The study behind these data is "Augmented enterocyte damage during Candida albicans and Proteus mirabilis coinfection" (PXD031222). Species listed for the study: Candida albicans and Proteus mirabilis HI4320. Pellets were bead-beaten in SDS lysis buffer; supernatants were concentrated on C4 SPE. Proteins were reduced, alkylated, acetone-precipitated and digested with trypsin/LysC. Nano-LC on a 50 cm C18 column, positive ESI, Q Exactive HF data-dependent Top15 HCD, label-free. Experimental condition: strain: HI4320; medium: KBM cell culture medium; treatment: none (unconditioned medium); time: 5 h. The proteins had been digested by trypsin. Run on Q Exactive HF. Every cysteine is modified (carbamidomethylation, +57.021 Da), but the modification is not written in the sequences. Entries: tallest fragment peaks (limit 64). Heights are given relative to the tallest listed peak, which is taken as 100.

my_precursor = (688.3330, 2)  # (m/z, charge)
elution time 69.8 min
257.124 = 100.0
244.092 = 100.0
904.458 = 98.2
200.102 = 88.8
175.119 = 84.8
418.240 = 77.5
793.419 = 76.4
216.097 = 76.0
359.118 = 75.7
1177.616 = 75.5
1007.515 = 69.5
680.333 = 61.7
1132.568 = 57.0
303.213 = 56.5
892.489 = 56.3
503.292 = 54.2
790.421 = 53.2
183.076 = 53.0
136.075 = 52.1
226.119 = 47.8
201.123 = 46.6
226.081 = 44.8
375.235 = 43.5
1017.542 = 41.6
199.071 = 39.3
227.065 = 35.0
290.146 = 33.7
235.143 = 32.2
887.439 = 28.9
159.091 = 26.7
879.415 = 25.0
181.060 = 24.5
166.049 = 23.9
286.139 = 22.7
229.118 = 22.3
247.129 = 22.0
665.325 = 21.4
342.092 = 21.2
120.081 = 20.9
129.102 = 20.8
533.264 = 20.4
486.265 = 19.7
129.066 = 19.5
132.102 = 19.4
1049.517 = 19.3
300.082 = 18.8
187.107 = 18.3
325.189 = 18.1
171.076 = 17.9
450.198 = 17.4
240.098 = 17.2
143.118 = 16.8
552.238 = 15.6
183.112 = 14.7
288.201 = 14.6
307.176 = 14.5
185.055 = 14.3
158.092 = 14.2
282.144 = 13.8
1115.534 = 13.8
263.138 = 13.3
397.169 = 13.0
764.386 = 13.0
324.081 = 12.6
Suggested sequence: NEDLNTWQSLR (high)
Formula: C58H90N18O21; Precursor error: -1.0 ppm; Matched intensity: 38%; Bond coverage: 8 of 10; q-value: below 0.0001; From protein: Plasmid stability/partitioning protein (PMIP34, B1VJ75); Location: 40-50; Protein's organism: Proteus mirabilis; Measured neutral mass: 1374.651 Da; Order not fixed by the main ion series: N1-E2, T6-W7
Assigned peaks: y1-17 158.092, imm W 159.091, y1 175.119, a2 216.097, b2-18 226.081, b2-17 227.065, b2 244.092, y2 288.201, b3-17 342.092, b3 359.118, y3 375.235, y4-17 486.265, y4 503.292, y6 790.421, y7-17 887.439, y7 904.458, y8 1017.542, y9-17 1115.534, y9 1132.568
Likely also present: AQGIDVLFDDRK/2 at m/z 688.86, with b2 200.102, b3 257.124, y2 303.213, y3 418.240, y4 533.264, y5 680.333, y6 793.419, y7 892.489, y8 1007.515, y10 1177.616